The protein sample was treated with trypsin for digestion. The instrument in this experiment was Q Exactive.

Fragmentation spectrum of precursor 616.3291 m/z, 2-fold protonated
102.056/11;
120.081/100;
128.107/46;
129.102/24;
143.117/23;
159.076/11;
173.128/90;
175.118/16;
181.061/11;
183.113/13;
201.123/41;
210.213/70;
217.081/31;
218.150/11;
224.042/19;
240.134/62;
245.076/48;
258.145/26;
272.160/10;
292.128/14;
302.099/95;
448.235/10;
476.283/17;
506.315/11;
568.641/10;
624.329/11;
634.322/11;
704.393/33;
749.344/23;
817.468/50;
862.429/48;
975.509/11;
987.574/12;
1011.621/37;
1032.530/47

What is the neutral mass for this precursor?
The m/z less the proton mass (1.00728), all multiplied by 2, is 1230.644 Da.

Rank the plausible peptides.
1. DEGLLLDTSIR, very high

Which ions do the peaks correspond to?
102.056 imm E; 175.118 y1+; 217.081 a2+; 245.076 b2+; 302.099 b3+; 476.283 y4+; 704.393 y6+; 817.468 y7+; 987.574 y9+

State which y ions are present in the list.
y1, y4, y6, y7 and y9.

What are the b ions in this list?
b2 and b3.

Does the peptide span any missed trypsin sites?
None.

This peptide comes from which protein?
Ribose import ATP-binding protein RbsA (rbsA, P36947), residues 337 to 347.